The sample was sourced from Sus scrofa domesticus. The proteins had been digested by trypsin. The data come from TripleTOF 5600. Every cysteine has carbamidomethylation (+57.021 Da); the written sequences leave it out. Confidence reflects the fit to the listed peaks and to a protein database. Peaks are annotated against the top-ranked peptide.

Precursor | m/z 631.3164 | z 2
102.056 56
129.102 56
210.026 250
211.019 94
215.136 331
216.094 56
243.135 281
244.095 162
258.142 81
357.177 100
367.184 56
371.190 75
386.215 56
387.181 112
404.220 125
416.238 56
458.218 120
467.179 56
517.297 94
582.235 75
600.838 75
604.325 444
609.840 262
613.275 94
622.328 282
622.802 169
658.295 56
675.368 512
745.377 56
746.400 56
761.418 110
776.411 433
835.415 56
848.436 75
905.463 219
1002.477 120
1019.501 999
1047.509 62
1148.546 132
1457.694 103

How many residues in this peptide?
It has 11 residues.

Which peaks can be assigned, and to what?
{"404.220": "y(3) +QEK", "517.297": "y(4) +I", "604.325": "y(5) +S", "675.368": "y(6) +A", "776.411": "y(7) +T", "905.463": "y(8) +E", "1019.501": "y(9) +N", "1148.546": "y(10) +E", "243.135": "b(2) +LE", "357.177": "b(3) +N", "658.295": "b(6) +ETA", "129.102": "y(1)-18", "258.142": "y(2)-18", "387.181": "y(3)-17", "1002.477": "y(9)-17", "215.136": "a(2)", "622.802": "precursor-17(2+)", "244.095": "EN internal", "371.190": "IQE internal", "102.056": "E immonium"}

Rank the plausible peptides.
LENETASIQEK, confident

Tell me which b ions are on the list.
b2, b3 and b6.

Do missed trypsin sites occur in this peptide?
Missed sites: 0.

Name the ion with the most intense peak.
Ion: y(9). m/z: 1019.501. Corresponds to the last 9 residues (NETASIQEK), charge 1+.

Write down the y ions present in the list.
y3, y4, y5, y6, y7, y8, y9 and y10.